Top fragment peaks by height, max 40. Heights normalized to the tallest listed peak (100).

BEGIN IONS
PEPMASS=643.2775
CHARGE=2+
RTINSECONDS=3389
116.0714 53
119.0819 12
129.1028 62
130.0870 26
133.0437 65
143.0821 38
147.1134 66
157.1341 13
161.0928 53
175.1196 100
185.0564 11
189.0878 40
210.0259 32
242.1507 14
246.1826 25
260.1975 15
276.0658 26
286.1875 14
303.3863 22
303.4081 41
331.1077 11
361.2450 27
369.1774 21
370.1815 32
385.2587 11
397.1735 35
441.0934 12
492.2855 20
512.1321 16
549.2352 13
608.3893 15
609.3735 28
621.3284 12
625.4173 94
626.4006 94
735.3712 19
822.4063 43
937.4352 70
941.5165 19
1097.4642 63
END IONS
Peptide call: STC(cam)DSNEMTIK
Posterior probability: 99%
PTMs: carbamidomethylation on C3
Error: +6.1 ppm
Protein's organism: Drosophila melanogaster
Neutral mass: 1284.540 Da
Order taken from the database: S1-T2
Fragment assignments: 147.1134 = y1; 260.1975 = y2; 361.2450 = y3; 492.2855 = y4; 621.3284 = y5; 735.3712 = y6; 822.4063 = y7; 937.4352 = y8; 1097.4642 = y9; 549.2352 = y9++; 189.0878 = b2; 129.1028 = y1-H2O; 130.0870 = y1-NH3; 331.1077 = b3-H2O; 161.0928 = a2; 133.0437 = immonium C(cam)

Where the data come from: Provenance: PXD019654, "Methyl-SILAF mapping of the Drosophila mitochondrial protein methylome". The biological material was derived from Drosophila melanogaster. Proteins were proteolysed with trypsin. Fragmentation | HCD.